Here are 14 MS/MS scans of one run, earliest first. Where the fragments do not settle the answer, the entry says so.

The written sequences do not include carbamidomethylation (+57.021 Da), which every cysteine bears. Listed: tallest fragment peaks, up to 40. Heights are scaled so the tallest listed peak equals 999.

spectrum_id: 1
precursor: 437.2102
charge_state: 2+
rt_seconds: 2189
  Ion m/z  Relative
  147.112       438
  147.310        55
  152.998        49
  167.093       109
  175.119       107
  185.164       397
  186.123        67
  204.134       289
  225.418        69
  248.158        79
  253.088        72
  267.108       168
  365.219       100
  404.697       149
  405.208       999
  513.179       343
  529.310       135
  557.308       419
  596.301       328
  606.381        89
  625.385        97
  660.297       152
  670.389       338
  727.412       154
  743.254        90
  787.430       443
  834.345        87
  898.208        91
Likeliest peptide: HEMDITK
ID confidence: favoured, 70%
Neutral mass: 872.406 Da
Identified fragments:
m/z 147.11: y1
m/z 248.16: y2
m/z 267.11: b2
m/z 513.18: b4

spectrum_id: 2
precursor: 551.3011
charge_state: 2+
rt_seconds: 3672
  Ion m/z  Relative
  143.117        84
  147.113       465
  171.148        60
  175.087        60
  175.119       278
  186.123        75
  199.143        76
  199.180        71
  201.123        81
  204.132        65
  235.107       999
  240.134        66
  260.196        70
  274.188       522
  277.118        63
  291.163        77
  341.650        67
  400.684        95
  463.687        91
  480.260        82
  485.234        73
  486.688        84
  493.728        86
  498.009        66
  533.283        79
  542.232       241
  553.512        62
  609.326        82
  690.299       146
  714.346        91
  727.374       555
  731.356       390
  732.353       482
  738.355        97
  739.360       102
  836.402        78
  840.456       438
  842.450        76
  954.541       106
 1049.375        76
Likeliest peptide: none found
Neutral mass: 1100.588 Da

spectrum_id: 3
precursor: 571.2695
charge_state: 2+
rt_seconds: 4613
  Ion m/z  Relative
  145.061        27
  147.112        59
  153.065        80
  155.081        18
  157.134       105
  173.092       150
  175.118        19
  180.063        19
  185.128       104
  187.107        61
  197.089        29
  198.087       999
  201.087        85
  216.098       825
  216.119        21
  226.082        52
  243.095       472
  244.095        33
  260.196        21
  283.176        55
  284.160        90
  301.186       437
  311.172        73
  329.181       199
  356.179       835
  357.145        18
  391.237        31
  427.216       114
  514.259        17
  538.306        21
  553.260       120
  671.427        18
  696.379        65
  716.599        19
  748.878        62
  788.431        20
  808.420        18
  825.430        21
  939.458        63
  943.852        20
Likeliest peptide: unknown
Neutral mass: 1140.524 Da

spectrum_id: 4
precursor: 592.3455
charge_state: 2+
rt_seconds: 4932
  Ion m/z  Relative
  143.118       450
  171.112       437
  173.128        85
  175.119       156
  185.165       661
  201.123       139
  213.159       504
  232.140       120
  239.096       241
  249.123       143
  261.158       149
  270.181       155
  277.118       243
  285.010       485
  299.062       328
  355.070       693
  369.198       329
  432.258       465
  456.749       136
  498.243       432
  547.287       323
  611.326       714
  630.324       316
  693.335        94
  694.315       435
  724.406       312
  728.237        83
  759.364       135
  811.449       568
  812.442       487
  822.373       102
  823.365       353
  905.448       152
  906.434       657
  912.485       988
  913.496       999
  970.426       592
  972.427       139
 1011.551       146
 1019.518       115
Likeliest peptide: no peptide assigned
Neutral mass: 1182.676 Da

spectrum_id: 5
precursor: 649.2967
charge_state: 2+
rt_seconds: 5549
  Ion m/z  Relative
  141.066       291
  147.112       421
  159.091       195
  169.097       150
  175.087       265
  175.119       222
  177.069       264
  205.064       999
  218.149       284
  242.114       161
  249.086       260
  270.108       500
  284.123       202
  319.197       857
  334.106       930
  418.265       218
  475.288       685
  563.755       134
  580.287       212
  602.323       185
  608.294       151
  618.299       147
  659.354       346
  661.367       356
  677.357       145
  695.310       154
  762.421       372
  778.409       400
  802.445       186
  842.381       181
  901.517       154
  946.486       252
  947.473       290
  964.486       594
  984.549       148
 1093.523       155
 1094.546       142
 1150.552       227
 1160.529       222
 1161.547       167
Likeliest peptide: not identified
Neutral mass: 1296.579 Da

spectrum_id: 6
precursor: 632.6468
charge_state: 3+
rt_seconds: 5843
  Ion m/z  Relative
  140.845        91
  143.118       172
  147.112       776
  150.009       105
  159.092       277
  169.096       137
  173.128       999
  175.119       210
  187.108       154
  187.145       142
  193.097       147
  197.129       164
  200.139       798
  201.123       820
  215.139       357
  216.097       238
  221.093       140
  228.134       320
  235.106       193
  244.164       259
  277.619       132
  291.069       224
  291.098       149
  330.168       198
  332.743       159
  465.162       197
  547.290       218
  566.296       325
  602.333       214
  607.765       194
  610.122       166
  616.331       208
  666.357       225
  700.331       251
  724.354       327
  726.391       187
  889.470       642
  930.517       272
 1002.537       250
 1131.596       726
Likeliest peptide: no peptide assigned
Neutral mass: 1894.919 Da

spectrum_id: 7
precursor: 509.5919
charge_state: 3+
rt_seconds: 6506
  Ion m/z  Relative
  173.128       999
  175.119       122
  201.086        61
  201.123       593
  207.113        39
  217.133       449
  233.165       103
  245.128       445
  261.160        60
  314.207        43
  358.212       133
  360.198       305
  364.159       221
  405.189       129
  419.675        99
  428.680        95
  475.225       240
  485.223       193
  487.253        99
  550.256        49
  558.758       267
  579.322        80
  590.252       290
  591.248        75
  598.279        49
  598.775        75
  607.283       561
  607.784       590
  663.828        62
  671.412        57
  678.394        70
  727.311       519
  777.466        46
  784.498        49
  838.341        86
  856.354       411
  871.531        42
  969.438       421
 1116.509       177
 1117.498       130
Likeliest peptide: VTINNETGEEHKR
ID confidence: uncertain, 40%
Neutral mass: 1525.754 Da
Identified fragments:
m/z 173.13: a2
m/z 175.12: y1
m/z 201.12: b2
m/z 314.21: b3
m/z 405.19: y10^3
m/z 550.26: y9^2
m/z 598.28: y10-18^2
m/z 598.78: y10-17^2
m/z 607.28: y10^2
m/z 607.78: y10^2 13C
m/z 663.83: y11^2

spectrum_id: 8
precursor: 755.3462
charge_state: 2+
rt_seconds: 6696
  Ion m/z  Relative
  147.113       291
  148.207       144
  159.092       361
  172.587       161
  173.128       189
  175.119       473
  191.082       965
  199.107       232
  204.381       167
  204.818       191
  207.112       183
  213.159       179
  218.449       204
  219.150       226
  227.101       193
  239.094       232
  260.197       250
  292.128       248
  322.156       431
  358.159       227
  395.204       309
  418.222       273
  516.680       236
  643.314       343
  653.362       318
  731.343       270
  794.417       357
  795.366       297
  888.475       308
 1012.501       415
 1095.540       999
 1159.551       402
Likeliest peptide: no reliable match
Neutral mass: 1508.678 Da

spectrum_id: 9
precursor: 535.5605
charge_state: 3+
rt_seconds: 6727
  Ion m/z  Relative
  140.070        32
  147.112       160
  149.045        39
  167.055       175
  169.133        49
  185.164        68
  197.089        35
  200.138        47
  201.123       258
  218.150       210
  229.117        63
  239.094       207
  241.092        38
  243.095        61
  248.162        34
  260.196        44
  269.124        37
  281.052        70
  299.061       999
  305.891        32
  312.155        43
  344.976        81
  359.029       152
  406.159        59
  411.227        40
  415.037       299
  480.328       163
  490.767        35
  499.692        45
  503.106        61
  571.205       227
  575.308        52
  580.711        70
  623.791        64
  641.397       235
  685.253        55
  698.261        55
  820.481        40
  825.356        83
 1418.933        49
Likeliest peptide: no confident match
Neutral mass: 1603.660 Da

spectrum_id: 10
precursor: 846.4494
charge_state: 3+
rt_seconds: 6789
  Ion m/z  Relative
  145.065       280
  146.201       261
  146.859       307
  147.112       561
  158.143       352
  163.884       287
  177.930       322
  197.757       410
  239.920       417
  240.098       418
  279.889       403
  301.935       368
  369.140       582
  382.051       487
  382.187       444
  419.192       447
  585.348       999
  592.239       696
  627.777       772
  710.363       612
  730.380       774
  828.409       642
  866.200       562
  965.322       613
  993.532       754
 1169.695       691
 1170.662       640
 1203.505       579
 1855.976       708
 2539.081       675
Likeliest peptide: no peptide assigned
Neutral mass: 2536.326 Da

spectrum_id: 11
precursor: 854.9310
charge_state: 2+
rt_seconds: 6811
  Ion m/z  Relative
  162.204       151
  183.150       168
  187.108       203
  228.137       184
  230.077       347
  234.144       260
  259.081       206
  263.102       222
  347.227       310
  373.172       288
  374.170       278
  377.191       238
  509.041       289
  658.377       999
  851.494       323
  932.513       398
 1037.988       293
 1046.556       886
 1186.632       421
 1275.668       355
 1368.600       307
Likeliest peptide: SGYTNPGQFVPDVISK
ID confidence: probable, 90%
Monoisotopic mass: 1707.8468 Da | Neutral mass: 1707.847 Da | Order taken from the database: S1-N5, P6-V10, P11-V13, S15-K16
Identified fragments:
m/z 234.14: y2
m/z 347.23: y3
m/z 658.38: y6
m/z 1186.63: y11

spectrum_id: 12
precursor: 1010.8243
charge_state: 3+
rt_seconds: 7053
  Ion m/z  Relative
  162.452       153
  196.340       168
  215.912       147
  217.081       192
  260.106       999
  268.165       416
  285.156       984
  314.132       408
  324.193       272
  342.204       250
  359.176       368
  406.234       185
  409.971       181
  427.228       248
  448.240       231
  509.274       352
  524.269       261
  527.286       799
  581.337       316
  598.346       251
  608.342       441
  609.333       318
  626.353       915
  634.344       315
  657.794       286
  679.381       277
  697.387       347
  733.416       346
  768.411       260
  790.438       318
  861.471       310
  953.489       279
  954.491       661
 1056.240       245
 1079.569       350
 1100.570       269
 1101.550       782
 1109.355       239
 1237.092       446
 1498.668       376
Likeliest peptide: unidentified
Neutral mass: 3029.451 Da

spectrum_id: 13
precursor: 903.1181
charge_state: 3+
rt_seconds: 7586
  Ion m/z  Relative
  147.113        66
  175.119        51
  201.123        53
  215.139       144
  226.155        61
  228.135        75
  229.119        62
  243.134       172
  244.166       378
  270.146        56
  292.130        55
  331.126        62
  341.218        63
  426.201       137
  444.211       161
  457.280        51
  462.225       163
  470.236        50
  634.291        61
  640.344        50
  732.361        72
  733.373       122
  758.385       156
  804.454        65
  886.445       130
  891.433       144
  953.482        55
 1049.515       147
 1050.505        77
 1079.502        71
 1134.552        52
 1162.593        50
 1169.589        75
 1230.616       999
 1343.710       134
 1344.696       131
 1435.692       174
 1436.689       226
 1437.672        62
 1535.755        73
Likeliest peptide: IEAGYVAVGQNAVGTDLYQWDNVPK
ID confidence: probable, 90%
Monoisotopic mass: 2706.3289 Da | Neutral mass: 2706.332 Da | Order taken from the database: I1-E2, A3-V13, G14-D16, W20-D21, N22-V23
Identified fragments:
m/z 147.11: y1
m/z 215.14: a2
m/z 226.16: y2-18
m/z 228.14: AVG internal
m/z 243.13: b2
m/z 244.17: y2
m/z 292.13: AGY internal
m/z 426.20: DNVP internal
m/z 457.28: y4
m/z 758.39: y6
m/z 886.45: y7
m/z 1049.52: y8
m/z 1162.59: y9
m/z 1435.69: y12
m/z 1436.69: y12 13C

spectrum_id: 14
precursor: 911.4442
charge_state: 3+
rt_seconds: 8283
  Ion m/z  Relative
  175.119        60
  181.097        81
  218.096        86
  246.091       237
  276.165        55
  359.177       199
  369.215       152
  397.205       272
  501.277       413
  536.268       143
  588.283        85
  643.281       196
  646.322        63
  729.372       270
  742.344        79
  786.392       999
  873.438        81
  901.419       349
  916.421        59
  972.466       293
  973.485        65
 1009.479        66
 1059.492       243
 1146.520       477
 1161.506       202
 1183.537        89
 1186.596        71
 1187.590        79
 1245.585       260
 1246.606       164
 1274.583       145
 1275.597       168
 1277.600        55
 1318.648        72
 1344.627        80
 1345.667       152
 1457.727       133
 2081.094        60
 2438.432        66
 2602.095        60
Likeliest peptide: no reliable match
Neutral mass: 2731.311 Da

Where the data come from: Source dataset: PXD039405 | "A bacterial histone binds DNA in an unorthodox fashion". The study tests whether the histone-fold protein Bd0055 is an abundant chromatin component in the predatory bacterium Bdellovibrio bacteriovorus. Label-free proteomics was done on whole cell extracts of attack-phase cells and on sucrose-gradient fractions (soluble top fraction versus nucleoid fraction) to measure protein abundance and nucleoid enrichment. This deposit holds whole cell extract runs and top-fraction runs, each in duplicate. The sample: organism: Bdellovibrio bacteriovorus; material: cells; extract: whole cell extract; method: Q Exactive, HCD, 120 min gradient. The protease here was trypsin. Ion dissociation was performed by HCD.